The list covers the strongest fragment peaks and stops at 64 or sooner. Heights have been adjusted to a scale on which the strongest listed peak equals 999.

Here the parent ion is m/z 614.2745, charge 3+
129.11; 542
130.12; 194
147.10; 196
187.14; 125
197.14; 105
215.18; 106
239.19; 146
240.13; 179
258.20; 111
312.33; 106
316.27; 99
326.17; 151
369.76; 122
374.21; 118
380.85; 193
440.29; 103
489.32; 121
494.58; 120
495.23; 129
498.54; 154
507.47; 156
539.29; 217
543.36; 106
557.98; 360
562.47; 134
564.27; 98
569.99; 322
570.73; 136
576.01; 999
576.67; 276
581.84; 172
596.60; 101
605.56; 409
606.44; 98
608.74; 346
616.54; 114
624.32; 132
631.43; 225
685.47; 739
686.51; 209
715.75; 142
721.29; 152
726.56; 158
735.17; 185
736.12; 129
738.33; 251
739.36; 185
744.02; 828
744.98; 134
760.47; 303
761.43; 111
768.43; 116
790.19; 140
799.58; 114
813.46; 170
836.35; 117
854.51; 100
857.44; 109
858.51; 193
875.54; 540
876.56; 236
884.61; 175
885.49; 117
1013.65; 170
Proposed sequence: QKGS(+79.97)EENLDEAREQK - secure
Modifications: phosphorylation on S4; Molecular formula: C70H118N23O33P; Error: +0.9 ppm; Intensity explained: 36%; Backbone bonds with an ion: 5 of 14; Protein match: Alpha-adducin (ADD1, P35611); Residues the ladder does not order: Q1-E5, E6-L8, A11-Q14
Peak assignments:
mz,ion
147.10,y1
631.43,y5
316.27,y5++
760.47,y6
380.85,y6++
875.54,y7
616.54,y10++
605.56,b10++
258.20,y2-NH3
858.51,y7-NH3
744.02,y13-H3PO4++
239.19,b2-H2O
721.29,b6-H2O
735.17,b13-H3PO4++
129.11,b2++ or y1-H2O
581.84,parent-H3PO4+++
761.43,y6 iso1
876.56,y7 iso1

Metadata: The origin of the sample is Homo sapiens. Sample conditions: strain: HEK293 Flp-In T-REx; material: cells; extract: streptavidin pulldown (BioID). Spectrometer: Orbitrap Fusion. Fragments were measured at unit resolution, so match them within 0.5 m/z.